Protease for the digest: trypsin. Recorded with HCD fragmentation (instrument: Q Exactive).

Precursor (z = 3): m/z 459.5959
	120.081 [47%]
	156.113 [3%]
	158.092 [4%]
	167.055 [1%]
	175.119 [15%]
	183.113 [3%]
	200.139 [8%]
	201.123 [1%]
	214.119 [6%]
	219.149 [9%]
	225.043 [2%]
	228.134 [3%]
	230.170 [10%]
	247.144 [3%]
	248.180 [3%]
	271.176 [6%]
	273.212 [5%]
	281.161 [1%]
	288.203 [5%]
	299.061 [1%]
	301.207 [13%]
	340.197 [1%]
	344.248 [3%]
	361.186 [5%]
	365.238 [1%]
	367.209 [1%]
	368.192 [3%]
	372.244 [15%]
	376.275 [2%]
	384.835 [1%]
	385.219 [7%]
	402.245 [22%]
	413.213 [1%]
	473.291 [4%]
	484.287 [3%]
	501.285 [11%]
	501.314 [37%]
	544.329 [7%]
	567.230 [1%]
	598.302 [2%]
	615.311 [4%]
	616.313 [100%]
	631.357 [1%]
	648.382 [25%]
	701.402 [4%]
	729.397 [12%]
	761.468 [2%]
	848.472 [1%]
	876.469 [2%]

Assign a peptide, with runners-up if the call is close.
(+229.16)-AAEDLFVNIR
Conf.: 99%
Other candidates: nothing close

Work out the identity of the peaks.
| m/z | ion |
|---|---|
| 120.081 | Imm-F |
| 158.092 | y1-NH3+ |
| 175.119 | y1+ |
| 200.139 | int NI-CO |
| 214.119 | int VN |
| 219.149 | int FV-CO |
| 228.134 | int NI |
| 230.170 | whole tag |
| 247.144 | int FV |
| 271.176 | y2-NH3+ |
| 273.212 | a1+ |
| 288.203 | y2+ |
| 301.207 | b1+ |
| 344.248 | a2+ |
| 361.186 | int FVN |
| 372.244 | b2+ |
| 385.219 | y3-NH3+ |
| 402.245 | y3+ |
| 473.291 | a3+ |
| 484.287 | y4-NH3+ |
| 501.285 | b3+ |
| 501.314 | y4+ |
| 598.302 | b4-H2O+ |
| 616.313 | b4+ |
| 631.357 | y5-NH3+ |
| 648.382 | y5+ |
| 701.402 | a5+ |
| 729.397 | b5+ |
| 761.468 | y6+ |
| 848.472 | a6+ |
| 876.469 | b6+ |

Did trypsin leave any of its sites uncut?
The peptide contains none.

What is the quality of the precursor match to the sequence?
The expected m/z is 459.5960, making the error -0.3 ppm.